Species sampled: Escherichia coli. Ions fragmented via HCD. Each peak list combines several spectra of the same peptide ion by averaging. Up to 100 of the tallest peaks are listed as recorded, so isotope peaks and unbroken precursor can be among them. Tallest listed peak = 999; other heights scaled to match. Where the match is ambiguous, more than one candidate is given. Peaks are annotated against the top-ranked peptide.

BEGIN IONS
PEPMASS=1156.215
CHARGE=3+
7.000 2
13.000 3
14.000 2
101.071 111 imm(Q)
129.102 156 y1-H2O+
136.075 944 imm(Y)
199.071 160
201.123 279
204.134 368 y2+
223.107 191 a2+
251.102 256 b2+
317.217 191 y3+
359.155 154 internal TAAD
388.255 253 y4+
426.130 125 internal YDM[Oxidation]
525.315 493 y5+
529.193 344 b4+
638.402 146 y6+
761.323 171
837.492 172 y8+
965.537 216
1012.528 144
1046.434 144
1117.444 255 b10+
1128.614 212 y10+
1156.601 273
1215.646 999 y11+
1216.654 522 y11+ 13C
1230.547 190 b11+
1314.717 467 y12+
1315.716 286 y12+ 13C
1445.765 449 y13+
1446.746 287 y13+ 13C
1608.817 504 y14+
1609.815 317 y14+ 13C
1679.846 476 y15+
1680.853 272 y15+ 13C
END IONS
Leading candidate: YSYDM[Oxidation]LGEAALTAADAQAYMVSYQQAIHAIGK (0.99)
Mods: oxidation on M5
Molecular formula: C153H232N38O50S2
Bonds covered: 16 of 31
Protein: Bifunctional protein PutA (putA, P09546)